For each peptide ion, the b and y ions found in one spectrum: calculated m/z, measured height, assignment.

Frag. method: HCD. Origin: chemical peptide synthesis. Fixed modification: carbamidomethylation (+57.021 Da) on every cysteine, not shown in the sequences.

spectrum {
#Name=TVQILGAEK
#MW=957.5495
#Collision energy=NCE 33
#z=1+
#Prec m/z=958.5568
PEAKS
[147.113:5] (y1)
[201.123:12] (b2)
[276.155:8] (y2)
[329.182:100] (b3)
[347.193:10] (y3)
[404.214:51] (y4)
[442.266:47] (b4)
[517.298:56] (y5)
[555.350:6] (b5)
[612.372:8] (b6)
[630.382:26] (y6)
[683.409:7] (b7)
[758.441:15] (y7)
[857.509:3] (y8)
}

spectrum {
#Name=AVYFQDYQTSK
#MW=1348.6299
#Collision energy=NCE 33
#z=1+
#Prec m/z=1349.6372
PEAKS
[147.113:7] (y1)
[171.113:18] (b2)
[234.145:19] (y2)
[334.176:100] (b3)
[335.193:70] (y3)
[463.251:50] (y4)
[481.245:25] (b4)
[609.303:24] (b5)
[626.314:90] (y5)
[724.330:44] (b6)
[741.341:50] (y6)
[869.400:20] (y7)
[887.393:10] (b7)
[1016.468:25] (y8)
[1179.532:7] (y9)
}

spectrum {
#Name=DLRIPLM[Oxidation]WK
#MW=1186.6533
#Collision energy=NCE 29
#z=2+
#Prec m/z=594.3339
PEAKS
[147.113:27] (y1)
[229.118:7] (b2)
[333.192:23] (y2)
[385.219:5] (b3)
[428.241:8] (b7²⁺)
[480.228:4] (y3)
[498.303:9] (b4)
[536.820:100] (y8²⁺)
[690.364:9] (y5)
[708.440:10] (b6)
[803.448:4] (y6)
[855.476:25] (b7)
[1041.555:9] (b8)
}

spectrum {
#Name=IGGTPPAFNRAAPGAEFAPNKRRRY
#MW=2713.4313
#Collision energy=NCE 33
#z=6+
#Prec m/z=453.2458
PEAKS
[171.113:40] (b2)
[182.081:100] (y1)
[228.134:40] (b3)
[329.182:60] (b4)
[330.530:10] (y7³⁺)
[354.209:10] (y8³⁺)
[403.232:20] (y9³⁺)
[426.235:40] (b5)
[446.246:20] (y10³⁺)
[469.925:10] (y11³⁺)
[488.932:20] (y12³⁺)
[495.291:50] (y7²⁺)
[521.283:70] (y13³⁺)
[523.287:20] (b6)
[530.810:40] (y8²⁺)
[604.344:90] (y9²⁺)
[658.689:20] (y17³⁺)
[668.865:40] (y10²⁺)
[704.384:20] (y11²⁺)
[707.712:40] (y18³⁺)
[731.391:80] (y19³⁺)
[732.895:70] (y12²⁺)
[763.742:20] (y20³⁺)
[781.421:40] (y13²⁺)
}